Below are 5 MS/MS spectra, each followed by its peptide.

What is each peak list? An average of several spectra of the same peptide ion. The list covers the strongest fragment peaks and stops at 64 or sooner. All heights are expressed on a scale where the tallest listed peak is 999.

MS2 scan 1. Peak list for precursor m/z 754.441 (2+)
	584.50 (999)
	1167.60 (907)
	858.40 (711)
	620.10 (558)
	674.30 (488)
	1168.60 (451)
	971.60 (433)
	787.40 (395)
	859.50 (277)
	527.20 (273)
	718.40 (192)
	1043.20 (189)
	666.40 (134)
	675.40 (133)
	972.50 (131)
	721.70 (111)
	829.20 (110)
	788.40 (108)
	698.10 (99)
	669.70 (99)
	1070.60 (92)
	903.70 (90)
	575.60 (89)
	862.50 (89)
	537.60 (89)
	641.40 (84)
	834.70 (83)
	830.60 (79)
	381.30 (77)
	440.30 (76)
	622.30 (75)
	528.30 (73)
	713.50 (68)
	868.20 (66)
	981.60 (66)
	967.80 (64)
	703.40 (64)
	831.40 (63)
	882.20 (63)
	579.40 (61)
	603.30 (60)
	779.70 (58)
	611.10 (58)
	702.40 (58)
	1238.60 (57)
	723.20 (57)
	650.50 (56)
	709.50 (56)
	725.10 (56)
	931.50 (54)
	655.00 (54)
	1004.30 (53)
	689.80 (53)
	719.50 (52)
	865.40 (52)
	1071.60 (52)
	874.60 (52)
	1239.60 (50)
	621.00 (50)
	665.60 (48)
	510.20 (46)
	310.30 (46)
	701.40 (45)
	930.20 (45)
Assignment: LGVAPVLALFSHQR
Estimated confidence: secure
Lower-ranked matches: none
Modifications: none
Cleavages seen: 11 of 13
Organism: Escherichia coli
What each peak is:
	584.50 (999) "y10++"
	1167.60 (907) "y10+"
	858.40 (711) "y7+"
	620.10 (558) "y11++"
	674.30 (488) "y5+"
	1168.60 (451) "y10+ M+1"
	971.60 (433) "y8+"
	787.40 (395) "y6+"
	859.50 (277) "y7+ M+1"
	527.20 (273) "y4+"
	718.40 (192) "n/a"
	1043.20 (189) "n/a"
	666.40 (134) "n/a"
	675.40 (133) "y5+ M+1"
	972.50 (131) "y8+ M+1"
	721.70 (111) "n/a"
	829.20 (110) "n/a"
	788.40 (108) "y6+ M+1"
	698.10 (99) "y13++"
	669.70 (99) "y12++"
	1070.60 (92) "y9+"
	903.70 (90) "n/a"
	575.60 (89) "n/a"
	862.50 (89) "n/a"
	537.60 (89) "n/a"
	641.40 (84) "n/a"
	834.70 (83) "n/a"
	830.60 (79) "n/a"
	381.30 (77) "n/a"
	440.30 (76) "y3+"
	622.30 (75) "n/a"
	528.30 (73) "y4+ M+1"
	713.50 (68) "n/a"
	868.20 (66) "n/a"
	981.60 (66) "b10+"
	967.80 (64) "n/a"
	703.40 (64) "b8-H2O+"
	831.40 (63) "n/a"
	882.20 (63) "n/a"
	579.40 (61) "n/a"
	603.30 (60) "n/a"
	779.70 (58) "n/a"
	611.10 (58) "n/a"
	702.40 (58) "n/a"
	1238.60 (57) "y11+"
	723.20 (57) "n/a"
	650.50 (56) "b7+"
	709.50 (56) "n/a"
	725.10 (56) "n/a"
	931.50 (54) "n/a"
	655.00 (54) "n/a"
	1004.30 (53) "n/a"
	689.80 (53) "n/a"
	719.50 (52) "n/a"
	865.40 (52) "n/a"
	1071.60 (52) "y9+ M+1"
	874.60 (52) "n/a"
	1239.60 (50) "y11+ M+1"
	621.00 (50) "n/a"
	665.60 (48) "n/a"
	510.20 (46) "y4-NH3+"
	310.30 (46) "n/a"
	701.40 (45) "n/a"
	930.20 (45) "n/a"

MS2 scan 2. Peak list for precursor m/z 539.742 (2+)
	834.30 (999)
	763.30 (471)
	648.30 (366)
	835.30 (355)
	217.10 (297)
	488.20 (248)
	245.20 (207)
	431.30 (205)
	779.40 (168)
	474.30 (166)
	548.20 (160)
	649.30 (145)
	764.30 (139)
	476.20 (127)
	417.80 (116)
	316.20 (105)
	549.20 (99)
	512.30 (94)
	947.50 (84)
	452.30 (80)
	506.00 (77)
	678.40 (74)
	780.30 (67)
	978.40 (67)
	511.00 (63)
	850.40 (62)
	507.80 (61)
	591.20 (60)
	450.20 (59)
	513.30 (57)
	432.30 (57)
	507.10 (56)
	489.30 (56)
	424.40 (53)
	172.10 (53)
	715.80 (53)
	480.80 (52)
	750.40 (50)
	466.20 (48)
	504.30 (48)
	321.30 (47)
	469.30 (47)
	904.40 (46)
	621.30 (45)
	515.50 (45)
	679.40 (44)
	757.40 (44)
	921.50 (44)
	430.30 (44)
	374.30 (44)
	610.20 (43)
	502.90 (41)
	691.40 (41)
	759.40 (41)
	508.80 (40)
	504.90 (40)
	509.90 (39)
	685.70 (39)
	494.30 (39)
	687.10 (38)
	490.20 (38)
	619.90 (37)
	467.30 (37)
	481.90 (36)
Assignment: MLADC(+57.02)GGAQR
Estimated confidence: secure
Lower-ranked matches: none
Modifications: carbamidomethylation on C5
Cleavages seen: 7 of 9
Organism: Escherichia coli
What each peak is:
	834.30 (999) "y8+"
	763.30 (471) "y7+"
	648.30 (366) "y6+"
	835.30 (355) "y8+ M+1"
	217.10 (297) "a2+"
	488.20 (248) "y5+"
	245.20 (207) "b2+"
	431.30 (205) "y4+ or b4+"
	779.40 (168) "n/a"
	474.30 (166) "y9++"
	548.20 (160) "n/a"
	649.30 (145) "y6+ M+1"
	764.30 (139) "y7+ M+1"
	476.20 (127) "n/a"
	417.80 (116) "y8++"
	316.20 (105) "b3+"
	549.20 (99) "n/a"
	512.30 (94) "n/a"
	947.50 (84) "y9+"
	452.30 (80) "n/a"
	506.00 (77) "n/a"
	678.40 (74) "n/a"
	780.30 (67) "n/a"
	978.40 (67) "n/a"
	511.00 (63) "n/a"
	850.40 (62) "n/a"
	507.80 (61) "n/a"
	591.20 (60) "b5+"
	450.20 (59) "n/a"
	513.30 (57) "n/a"
	432.30 (57) "n/a"
	507.10 (56) "n/a"
	489.30 (56) "y5+ M+1"
	424.40 (53) "n/a"
	172.10 (53) "n/a"
	715.80 (53) "n/a"
	480.80 (52) "n/a"
	750.40 (50) "n/a"
	466.20 (48) "n/a"
	504.30 (48) "n/a"
	321.30 (47) "n/a"
	469.30 (47) "n/a"
	904.40 (46) "b9+"
	621.30 (45) "n/a"
	515.50 (45) "n/a"
	679.40 (44) "n/a"
	757.40 (44) "n/a"
	921.50 (44) "n/a"
	430.30 (44) "n/a"
	374.30 (44) "y3+"
	610.20 (43) "n/a"
	502.90 (41) "n/a"
	691.40 (41) "n/a"
	759.40 (41) "n/a"
	508.80 (40) "n/a"
	504.90 (40) "n/a"
	509.90 (39) "n/a"
	685.70 (39) "n/a"
	494.30 (39) "n/a"
	687.10 (38) "n/a"
	490.20 (38) "n/a"
	619.90 (37) "n/a"
	467.30 (37) "n/a"
	481.90 (36) "n/a"

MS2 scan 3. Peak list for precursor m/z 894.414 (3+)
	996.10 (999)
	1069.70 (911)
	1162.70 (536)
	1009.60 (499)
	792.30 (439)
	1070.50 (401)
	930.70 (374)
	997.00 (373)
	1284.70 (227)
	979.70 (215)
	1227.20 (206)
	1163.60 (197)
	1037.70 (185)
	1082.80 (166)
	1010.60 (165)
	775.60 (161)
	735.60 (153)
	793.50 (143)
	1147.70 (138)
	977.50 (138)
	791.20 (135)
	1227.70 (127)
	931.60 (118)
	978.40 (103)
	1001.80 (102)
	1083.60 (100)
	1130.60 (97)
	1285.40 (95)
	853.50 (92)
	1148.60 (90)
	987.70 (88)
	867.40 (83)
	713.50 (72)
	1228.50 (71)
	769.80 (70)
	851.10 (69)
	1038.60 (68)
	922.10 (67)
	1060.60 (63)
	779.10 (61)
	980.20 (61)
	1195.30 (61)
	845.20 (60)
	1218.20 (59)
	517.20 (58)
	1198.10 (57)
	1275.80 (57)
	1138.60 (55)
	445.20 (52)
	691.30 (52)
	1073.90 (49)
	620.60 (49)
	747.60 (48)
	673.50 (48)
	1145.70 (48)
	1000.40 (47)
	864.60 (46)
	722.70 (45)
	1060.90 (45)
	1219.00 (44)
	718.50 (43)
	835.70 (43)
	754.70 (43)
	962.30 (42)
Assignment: IDEWM(+15.99)MNYLTEFDGKPFQSVSK
Estimated confidence: probable
Lower-ranked matches: none
Modifications: oxidation on M5
Cleavages seen: 8 of 21
Organism: Escherichia coli
What each peak is:
	996.10 (999) "y17++"
	1069.70 (911) "y18++"
	1162.70 (536) "y19++"
	1009.60 (499) "n/a"
	792.30 (439) "y7+ or y14++"
	1070.50 (401) "n/a"
	930.70 (374) "y16++"
	997.00 (373) "n/a"
	1284.70 (227) "y21++"
	979.70 (215) "n/a"
	1227.20 (206) "y20++"
	1163.60 (197) "n/a"
	1037.70 (185) "n/a"
	1082.80 (166) "n/a"
	1010.60 (165) "n/a"
	775.60 (161) "y19+++"
	735.60 (153) "y13++"
	793.50 (143) "n/a"
	1147.70 (138) "n/a"
	977.50 (138) "y9+"
	791.20 (135) "n/a"
	1227.70 (127) "n/a"
	931.60 (118) "n/a"
	978.40 (103) "y9+ M+1"
	1001.80 (102) "n/a"
	1083.60 (100) "n/a"
	1130.60 (97) "n/a"
	1285.40 (95) "n/a"
	853.50 (92) "n/a"
	1148.60 (90) "n/a"
	987.70 (88) "n/a"
	867.40 (83) "n/a"
	713.50 (72) "n/a"
	1228.50 (71) "n/a"
	769.80 (70) "n/a"
	851.10 (69) "n/a"
	1038.60 (68) "n/a"
	922.10 (67) "n/a"
	1060.60 (63) "n/a"
	779.10 (61) "n/a"
	980.20 (61) "n/a"
	1195.30 (61) "n/a"
	845.20 (60) "n/a"
	1218.20 (59) "n/a"
	517.20 (58) "n/a"
	1198.10 (57) "n/a"
	1275.80 (57) "n/a"
	1138.60 (55) "n/a"
	445.20 (52) "n/a"
	691.30 (52) "b5+"
	1073.90 (49) "n/a"
	620.60 (49) "n/a"
	747.60 (48) "n/a"
	673.50 (48) "n/a"
	1145.70 (48) "n/a"
	1000.40 (47) "n/a"
	864.60 (46) "n/a"
	722.70 (45) "n/a"
	1060.90 (45) "n/a"
	1219.00 (44) "n/a"
	718.50 (43) "n/a"
	835.70 (43) "n/a"
	754.70 (43) "n/a"
	962.30 (42) "n/a"

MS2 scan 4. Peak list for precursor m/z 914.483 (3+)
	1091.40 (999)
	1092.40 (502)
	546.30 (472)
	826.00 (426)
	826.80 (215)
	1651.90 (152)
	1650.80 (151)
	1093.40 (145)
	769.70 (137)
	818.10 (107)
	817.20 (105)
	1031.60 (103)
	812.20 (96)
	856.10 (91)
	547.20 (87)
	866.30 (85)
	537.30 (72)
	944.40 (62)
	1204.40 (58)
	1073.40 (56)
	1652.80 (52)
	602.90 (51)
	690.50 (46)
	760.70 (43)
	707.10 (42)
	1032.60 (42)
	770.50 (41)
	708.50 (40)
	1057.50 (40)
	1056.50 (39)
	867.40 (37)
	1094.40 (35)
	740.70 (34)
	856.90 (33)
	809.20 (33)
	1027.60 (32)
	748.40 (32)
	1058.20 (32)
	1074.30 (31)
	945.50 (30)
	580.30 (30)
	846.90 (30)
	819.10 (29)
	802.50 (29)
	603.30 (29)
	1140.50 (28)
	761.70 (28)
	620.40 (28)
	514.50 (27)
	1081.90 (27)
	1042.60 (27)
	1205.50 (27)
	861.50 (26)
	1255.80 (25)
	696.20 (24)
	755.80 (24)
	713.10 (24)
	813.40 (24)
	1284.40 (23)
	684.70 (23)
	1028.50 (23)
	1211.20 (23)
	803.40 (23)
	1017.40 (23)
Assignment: KPVPVLNIGLPDFFIPQGTQEEM(+15.99)R
Estimated confidence: probable
Lower-ranked matches: none
Modifications: oxidation on M23
Cleavages seen: 8 of 23
Organism: Escherichia coli
What each peak is:
	1091.40 (999) "y9+"
	1092.40 (502) "y9+ M+1"
	546.30 (472) "y9++"
	826.00 (426) "b15++"
	826.80 (215) "n/a"
	1651.90 (152) "b15+ M+1"
	1650.80 (151) "b15+"
	1093.40 (145) "n/a"
	769.70 (137) "b14++"
	818.10 (107) "n/a"
	817.20 (105) "b15-H2O++"
	1031.60 (103) "b10+"
	812.20 (96) "n/a"
	856.10 (91) "y14++"
	547.20 (87) "n/a"
	866.30 (85) "y7+"
	537.30 (72) "n/a"
	944.40 (62) "n/a"
	1204.40 (58) "y10+"
	1073.40 (56) "y9-H2O+"
	1652.80 (52) "n/a"
	602.90 (51) "n/a"
	690.50 (46) "n/a"
	760.70 (43) "n/a"
	707.10 (42) "n/a"
	1032.60 (42) "b10+ M+1"
	770.50 (41) "n/a"
	708.50 (40) "n/a"
	1057.50 (40) "n/a"
	1056.50 (39) "n/a"
	867.40 (37) "y7+ M+1"
	1094.40 (35) "n/a"
	740.70 (34) "n/a"
	856.90 (33) "n/a"
	809.20 (33) "y6+"
	1027.60 (32) "n/a"
	748.40 (32) "b7+"
	1058.20 (32) "n/a"
	1074.30 (31) "y9-H2O+ M+1"
	945.50 (30) "n/a"
	580.30 (30) "y4+"
	846.90 (30) "n/a"
	819.10 (29) "n/a"
	802.50 (29) "n/a"
	603.30 (29) "n/a"
	1140.50 (28) "n/a"
	761.70 (28) "n/a"
	620.40 (28) "n/a"
	514.50 (27) "n/a"
	1081.90 (27) "n/a"
	1042.60 (27) "n/a"
	1205.50 (27) "y10+ M+1"
	861.50 (26) "b8+"
	1255.80 (25) "n/a"
	696.20 (24) "n/a"
	755.80 (24) "n/a"
	713.10 (24) "n/a"
	813.40 (24) "n/a"
	1284.40 (23) "n/a"
	684.70 (23) "n/a"
	1028.50 (23) "n/a"
	1211.20 (23) "n/a"
	803.40 (23) "n/a"
	1017.40 (23) "n/a"

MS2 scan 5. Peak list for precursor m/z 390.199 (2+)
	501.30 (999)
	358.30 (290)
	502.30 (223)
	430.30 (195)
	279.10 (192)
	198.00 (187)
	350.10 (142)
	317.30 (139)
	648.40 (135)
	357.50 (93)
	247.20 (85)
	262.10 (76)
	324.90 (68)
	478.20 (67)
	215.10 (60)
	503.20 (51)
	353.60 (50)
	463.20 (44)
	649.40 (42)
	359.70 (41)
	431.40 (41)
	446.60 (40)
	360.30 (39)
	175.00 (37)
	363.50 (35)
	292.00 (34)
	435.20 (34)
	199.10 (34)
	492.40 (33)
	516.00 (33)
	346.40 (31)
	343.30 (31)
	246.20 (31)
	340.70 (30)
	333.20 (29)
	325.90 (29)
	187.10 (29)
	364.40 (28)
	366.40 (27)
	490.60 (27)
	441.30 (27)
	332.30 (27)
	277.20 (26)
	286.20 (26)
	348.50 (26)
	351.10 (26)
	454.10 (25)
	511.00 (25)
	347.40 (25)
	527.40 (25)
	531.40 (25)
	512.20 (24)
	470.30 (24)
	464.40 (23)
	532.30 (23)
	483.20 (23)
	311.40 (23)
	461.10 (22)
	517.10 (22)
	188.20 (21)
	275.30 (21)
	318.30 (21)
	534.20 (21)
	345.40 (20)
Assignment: MM(+15.99)ALAAR
Estimated confidence: probable
Lower-ranked matches: none
Modifications: oxidation on M2
Cleavages seen: 5 of 6
Organism: Escherichia coli
What each peak is:
	501.30 (999) "y5+"
	358.30 (290) "n/a"
	502.30 (223) "y5+ M+1"
	430.30 (195) "y4+"
	279.10 (192) "b2+"
	198.00 (187) "n/a"
	350.10 (142) "b3+"
	317.30 (139) "y3+"
	648.40 (135) "y6+"
	357.50 (93) "n/a"
	247.20 (85) "n/a"
	262.10 (76) "n/a"
	324.90 (68) "n/a"
	478.20 (67) "n/a"
	215.10 (60) "n/a"
	503.20 (51) "n/a"
	353.60 (50) "n/a"
	463.20 (44) "b4+"
	649.40 (42) "y6+ M+1"
	359.70 (41) "n/a"
	431.40 (41) "y4+ M+1"
	446.60 (40) "n/a"
	360.30 (39) "n/a"
	175.00 (37) "n/a"
	363.50 (35) "n/a"
	292.00 (34) "n/a"
	435.20 (34) "n/a"
	199.10 (34) "n/a"
	492.40 (33) "n/a"
	516.00 (33) "n/a"
	346.40 (31) "n/a"
	343.30 (31) "n/a"
	246.20 (31) "y2+"
	340.70 (30) "n/a"
	333.20 (29) "n/a"
	325.90 (29) "n/a"
	187.10 (29) "n/a"
	364.40 (28) "n/a"
	366.40 (27) "n/a"
	490.60 (27) "n/a"
	441.30 (27) "n/a"
	332.30 (27) "n/a"
	277.20 (26) "n/a"
	286.20 (26) "n/a"
	348.50 (26) "n/a"
	351.10 (26) "b3+ M+1"
	454.10 (25) "n/a"
	511.00 (25) "n/a"
	347.40 (25) "n/a"
	527.40 (25) "n/a"
	531.40 (25) "n/a"
	512.20 (24) "n/a"
	470.30 (24) "n/a"
	464.40 (23) "n/a"
	532.30 (23) "n/a"
	483.20 (23) "n/a"
	311.40 (23) "n/a"
	461.10 (22) "n/a"
	517.10 (22) "n/a"
	188.20 (21) "n/a"
	275.30 (21) "n/a"
	318.30 (21) "n/a"
	534.20 (21) "b5+"
	345.40 (20) "n/a"

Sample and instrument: Sample from Escherichia coli. Frag. method: CID. MS2 resolution: low (0.5 m/z tolerance).